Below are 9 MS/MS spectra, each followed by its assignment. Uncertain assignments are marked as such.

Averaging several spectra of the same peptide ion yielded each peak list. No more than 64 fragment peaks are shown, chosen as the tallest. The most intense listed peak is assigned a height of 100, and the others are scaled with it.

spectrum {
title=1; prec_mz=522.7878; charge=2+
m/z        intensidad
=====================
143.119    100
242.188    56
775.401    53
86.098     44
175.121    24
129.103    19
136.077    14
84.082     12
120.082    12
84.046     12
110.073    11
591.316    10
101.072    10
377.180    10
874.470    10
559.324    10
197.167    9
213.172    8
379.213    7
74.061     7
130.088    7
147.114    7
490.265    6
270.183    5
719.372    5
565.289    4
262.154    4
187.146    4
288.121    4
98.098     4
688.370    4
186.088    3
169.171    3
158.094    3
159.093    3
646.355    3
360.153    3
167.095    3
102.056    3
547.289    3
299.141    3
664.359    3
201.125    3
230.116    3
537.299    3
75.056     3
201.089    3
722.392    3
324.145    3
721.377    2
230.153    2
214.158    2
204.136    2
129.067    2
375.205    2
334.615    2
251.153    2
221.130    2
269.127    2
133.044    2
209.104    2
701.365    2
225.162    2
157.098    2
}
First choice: [+57.0215]-LVSEALAER, probability 0.99
Mods: carbamidomethylation on the N-terminus
Protein: Aerobic glycerol-3-phosphate dehydrogenase (glpD, P13035)
Order not fixed by the main ion series: A5-L6, A7-E8
Annotation: 175.121 = y_1, 375.205 = y_3, 559.324 = y_5, 688.370 = y_6, 775.401 = y_7, 874.470 = y_8, 270.183 = b_2, 158.094 = y_1-17, 143.119 = a_1, 242.188 = a_2, 201.089 = internal EA, 288.121 = internal SEA, 84.046 = imm E-18, 86.098 = imm L/I, 102.056 = imm E

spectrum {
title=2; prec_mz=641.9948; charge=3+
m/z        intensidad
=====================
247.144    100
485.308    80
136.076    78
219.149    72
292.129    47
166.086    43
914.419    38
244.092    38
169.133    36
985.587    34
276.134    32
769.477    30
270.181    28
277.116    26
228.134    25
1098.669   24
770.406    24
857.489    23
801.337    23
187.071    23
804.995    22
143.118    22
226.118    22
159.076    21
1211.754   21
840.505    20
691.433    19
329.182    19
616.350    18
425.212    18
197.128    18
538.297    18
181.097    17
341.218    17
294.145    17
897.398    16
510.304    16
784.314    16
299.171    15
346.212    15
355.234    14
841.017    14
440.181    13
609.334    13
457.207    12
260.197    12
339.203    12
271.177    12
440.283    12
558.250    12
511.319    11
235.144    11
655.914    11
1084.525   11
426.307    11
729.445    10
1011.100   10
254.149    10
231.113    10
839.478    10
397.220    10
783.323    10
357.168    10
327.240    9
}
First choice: DAGINTDDIVALGLVYQF, probability 0.90
Mods: none
Order not fixed by the main ion series: D1-A2, I4-V15
Annotation: 166.086 = y_1, 294.145 = y_2, 457.207 = y_3, 187.071 = b_2, 244.092 = b_3, 276.134 = y_2-18, 277.116 = y_2-17, 440.181 = y_3-17, 784.314 = b_8-18, 897.398 = b_9-18, 159.076 = a_2, 270.181 = internal GLV, 329.182 = internal INT, 341.218 = internal VALG, 355.234 = internal ALGL, 136.076 = imm Y

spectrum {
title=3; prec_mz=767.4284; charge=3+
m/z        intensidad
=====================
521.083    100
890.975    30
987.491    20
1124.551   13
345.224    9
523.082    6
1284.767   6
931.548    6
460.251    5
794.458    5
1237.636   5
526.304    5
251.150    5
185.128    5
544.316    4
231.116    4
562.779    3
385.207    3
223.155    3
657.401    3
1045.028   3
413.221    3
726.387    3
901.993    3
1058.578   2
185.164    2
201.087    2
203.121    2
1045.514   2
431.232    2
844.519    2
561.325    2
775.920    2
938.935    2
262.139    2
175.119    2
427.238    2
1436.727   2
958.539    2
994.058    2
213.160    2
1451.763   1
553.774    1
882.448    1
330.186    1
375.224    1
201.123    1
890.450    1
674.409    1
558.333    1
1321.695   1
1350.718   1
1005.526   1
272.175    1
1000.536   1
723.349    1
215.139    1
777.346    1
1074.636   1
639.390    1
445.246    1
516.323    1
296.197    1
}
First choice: AIEALGNKDKDTISGLISVIDK, probability 0.90
Mods: none
Order not fixed by the main ion series: A1-I2, G6-I13, G15-L16, S18-V19, D21-K22
Annotation: 262.139 = y_2, 375.224 = y_3, 561.325 = y_5, 674.409 = y_6, 844.519 = y_8, 931.548 = y_9, 901.993 = y_17^2+, 958.539 = y_18^2+, 994.058 = y_19^2+, 1058.578 = y_20^2+, 185.128 = b_2, 385.207 = b_4

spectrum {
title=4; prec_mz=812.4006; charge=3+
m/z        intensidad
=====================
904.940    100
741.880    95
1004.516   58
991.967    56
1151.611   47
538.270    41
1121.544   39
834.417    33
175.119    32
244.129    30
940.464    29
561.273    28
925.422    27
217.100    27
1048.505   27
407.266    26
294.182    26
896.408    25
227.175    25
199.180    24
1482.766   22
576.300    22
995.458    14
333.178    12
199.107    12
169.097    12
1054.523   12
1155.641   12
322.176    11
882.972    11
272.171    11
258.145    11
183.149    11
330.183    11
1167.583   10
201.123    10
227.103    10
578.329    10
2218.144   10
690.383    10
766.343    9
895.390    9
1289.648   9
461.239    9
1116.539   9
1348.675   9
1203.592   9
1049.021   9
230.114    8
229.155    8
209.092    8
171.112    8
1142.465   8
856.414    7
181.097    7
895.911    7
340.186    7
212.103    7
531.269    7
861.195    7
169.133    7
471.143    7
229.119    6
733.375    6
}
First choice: EPILCAPNDPDDARPLSAVQGEK, probability 0.70; EPIICAPNDPDDARPLSAVQGEK, probability 0.20
Annotation (top candidate): 333.178 = y_3, 461.239 = y_4, 1155.641 = y_11, 578.329 = y_11^2+, 1482.766 = y_14, 741.880 = y_14^2+, 856.414 = y_16^2+, 904.940 = y_17^2+, 940.464 = y_18^2+, 991.967 = y_19^2+, 1048.505 = y_20^2+, 227.103 = b_2, 340.186 = b_3, 258.145 = y_2-18, 733.375 = y_14-17^2+, 209.092 = b_2-18, 322.176 = b_3-18, 538.270 = b_5-18, 199.107 = a_2, 169.097 = internal AP, 171.112 = internal AV, 199.180 = internal IL-28, 201.123 = internal LS, 212.103 = internal PN, 217.100 = internal LC, 227.175 = internal IL, 330.183 = internal ILC, 1049.021 = y_20^2+ M+1

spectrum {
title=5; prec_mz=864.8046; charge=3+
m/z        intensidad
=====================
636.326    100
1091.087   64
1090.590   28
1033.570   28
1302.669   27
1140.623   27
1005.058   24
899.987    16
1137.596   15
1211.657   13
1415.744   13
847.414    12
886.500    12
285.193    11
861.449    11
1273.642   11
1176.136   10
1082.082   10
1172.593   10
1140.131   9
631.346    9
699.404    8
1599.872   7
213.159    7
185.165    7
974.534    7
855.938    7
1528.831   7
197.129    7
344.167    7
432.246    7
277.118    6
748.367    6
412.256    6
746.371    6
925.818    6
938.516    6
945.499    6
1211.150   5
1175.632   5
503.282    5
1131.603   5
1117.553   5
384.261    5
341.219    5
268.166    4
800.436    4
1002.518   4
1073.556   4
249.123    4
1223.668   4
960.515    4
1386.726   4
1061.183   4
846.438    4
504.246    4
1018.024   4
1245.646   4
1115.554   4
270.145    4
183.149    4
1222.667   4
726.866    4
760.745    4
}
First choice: AVAAVNGPIAQALIGKDAK[+58.0055]DQAGIDK, probability 0.90
Mods: carboxymethylation on K19
Protein: Enolase (eno, P0A6P9)
Order not fixed by the main ion series: A1-V2, N6-K19, G23-D25
Annotation: 432.246 = y_4, 503.282 = y_5, 631.346 = y_6, 746.371 = y_7, 1091.087 = y_21^2+, 1140.623 = y_22^2+, 1176.136 = y_23^2+, 1211.657 = y_24^2+, 412.256 = b_5, 1223.668 = b_25^2+, 1082.082 = y_21-18^2+, 1131.603 = y_22-18^2+, 974.534 = b_11-18, 384.261 = a_5, 268.166 = internal GPI, 341.219 = internal VAAV

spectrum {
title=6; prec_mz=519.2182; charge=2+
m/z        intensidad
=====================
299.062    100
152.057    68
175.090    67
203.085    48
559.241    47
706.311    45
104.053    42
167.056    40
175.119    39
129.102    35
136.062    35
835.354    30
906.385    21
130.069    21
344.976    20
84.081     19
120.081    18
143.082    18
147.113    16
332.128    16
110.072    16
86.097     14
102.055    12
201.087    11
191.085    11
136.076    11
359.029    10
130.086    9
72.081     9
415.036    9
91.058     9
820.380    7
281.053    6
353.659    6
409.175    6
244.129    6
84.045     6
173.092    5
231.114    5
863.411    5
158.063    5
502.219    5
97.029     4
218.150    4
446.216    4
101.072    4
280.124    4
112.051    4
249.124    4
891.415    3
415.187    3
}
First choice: MAEFGSCHR, probability 0.99
Mods: none
Protein: Threonine--tRNA ligase (thrS, P0A8M3)
Order not fixed by the main ion series: C7-H8
Annotation: 175.119 = y_1, 415.187 = y_3, 502.219 = y_4, 559.241 = y_5, 280.124 = y_5^2+, 706.311 = y_6, 353.659 = y_6^2+, 835.354 = y_7, 906.385 = y_8, 203.085 = b_2, 332.128 = b_3, 409.175 = y_7-18^2+, 175.090 = a_2, 173.092 = internal AE-28, 201.087 = internal AE, 84.045 = imm E-18, 102.055 = imm E, 104.053 = imm M, 110.072 = imm H, 120.081 = imm F

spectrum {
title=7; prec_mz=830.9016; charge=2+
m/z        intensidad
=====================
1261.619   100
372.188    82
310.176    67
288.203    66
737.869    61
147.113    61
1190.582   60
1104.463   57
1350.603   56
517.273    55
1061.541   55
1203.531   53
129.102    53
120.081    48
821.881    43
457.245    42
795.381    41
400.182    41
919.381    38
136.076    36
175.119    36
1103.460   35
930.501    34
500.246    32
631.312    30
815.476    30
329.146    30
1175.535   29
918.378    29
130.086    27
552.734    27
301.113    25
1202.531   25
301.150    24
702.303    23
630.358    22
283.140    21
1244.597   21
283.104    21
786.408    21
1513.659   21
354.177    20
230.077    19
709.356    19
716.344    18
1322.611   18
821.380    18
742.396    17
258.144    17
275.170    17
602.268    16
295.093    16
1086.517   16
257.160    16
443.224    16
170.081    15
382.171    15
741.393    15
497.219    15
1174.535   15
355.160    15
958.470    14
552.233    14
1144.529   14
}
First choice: ANGGVAEMDK[+58.0055]INQQK, probability 0.90
Mods: carboxymethylation on K10
Protein: Phosphoserine aminotransferase (serC, P23721)
Order not fixed by the main ion series: N2-K10, N12-Q13
Annotation: 147.113 = y_1, 275.170 = y_2, 517.273 = y_4, 630.358 = y_5, 795.381 = y_14^2+, 1144.529 = b_11, 129.102 = y_1-18, 130.086 = y_1-17, 257.160 = y_2-18, 258.144 = y_2-17, 500.246 = y_4-17, 457.245 = y_7-18^2+, 1174.535 = y_9-17, 1244.597 = y_10-18, 283.104 = b_4-17, 382.171 = b_5-17

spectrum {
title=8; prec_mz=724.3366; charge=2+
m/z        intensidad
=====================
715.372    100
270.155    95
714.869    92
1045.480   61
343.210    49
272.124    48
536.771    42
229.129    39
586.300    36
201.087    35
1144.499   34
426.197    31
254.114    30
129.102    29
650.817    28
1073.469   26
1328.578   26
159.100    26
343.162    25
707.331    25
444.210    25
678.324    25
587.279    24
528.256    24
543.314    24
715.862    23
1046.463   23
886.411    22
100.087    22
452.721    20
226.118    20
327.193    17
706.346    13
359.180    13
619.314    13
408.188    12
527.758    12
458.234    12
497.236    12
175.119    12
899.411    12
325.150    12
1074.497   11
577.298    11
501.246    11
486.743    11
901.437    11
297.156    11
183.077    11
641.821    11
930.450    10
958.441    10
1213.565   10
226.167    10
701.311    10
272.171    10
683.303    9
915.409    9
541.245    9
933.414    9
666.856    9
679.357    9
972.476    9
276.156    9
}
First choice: EAAATAGE[+31.9898]KEDAPR, probability 0.99
Mods: dioxidation on E8
Protein: RNA chaperone ProQ (proQ, P45577)
Order not fixed by the main ion series: E1-A2, A6-E8
Annotation: 175.119 = y_1, 272.171 = y_2, 343.210 = y_3, 458.234 = y_4, 587.279 = y_5, 715.372 = y_6, 201.087 = b_2, 272.124 = b_3, 343.162 = b_4, 444.210 = b_5, 915.409 = y_8-18, 183.077 = b_2-18, 254.114 = b_3-18, 325.150 = b_4-18, 426.197 = b_5-18, 497.236 = b_6-18

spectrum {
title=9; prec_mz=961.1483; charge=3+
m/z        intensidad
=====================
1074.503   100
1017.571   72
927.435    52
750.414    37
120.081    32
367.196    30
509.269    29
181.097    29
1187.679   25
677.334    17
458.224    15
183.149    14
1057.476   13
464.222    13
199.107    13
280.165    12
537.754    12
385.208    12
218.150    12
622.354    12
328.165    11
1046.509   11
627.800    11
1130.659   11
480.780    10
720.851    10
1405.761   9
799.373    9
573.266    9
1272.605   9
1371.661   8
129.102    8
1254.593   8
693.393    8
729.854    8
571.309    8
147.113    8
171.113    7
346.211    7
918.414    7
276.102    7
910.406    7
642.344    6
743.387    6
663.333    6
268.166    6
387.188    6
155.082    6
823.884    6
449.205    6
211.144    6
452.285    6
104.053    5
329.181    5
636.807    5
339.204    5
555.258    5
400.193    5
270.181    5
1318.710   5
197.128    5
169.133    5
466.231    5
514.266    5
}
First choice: [+100.0160]-LMPEFWQFPTVSMGLGPIGAIYQAK, probability 0.99
Mods: succinylation on the N-terminus
Protein: Pyruvate dehydrogenase E1 component (aceE, P0AFG8)
Order not fixed by the main ion series: L1-V11, P17-I18
Annotation: 147.113 = y_1, 218.150 = y_2, 346.211 = y_3, 509.269 = y_4, 622.354 = y_5, 693.393 = y_6, 750.414 = y_7, 480.780 = y_9^2+, 1017.571 = y_10, 1130.659 = y_11, 1187.679 = y_12, 1318.710 = y_13, 1405.761 = y_14, 129.102 = y_1-18, 329.181 = y_3-17, 367.196 = y_7-17^2+, 268.166 = internal LGP, 276.102 = internal SMG, 339.204 = internal PIGA, 385.208 = internal PTVS, 452.285 = internal PIGAI, 573.266 = internal PTVSMG, 104.053 = imm M, 120.081 = imm F

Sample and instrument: Organism of origin: Escherichia coli. Ion dissociation was performed by HCD.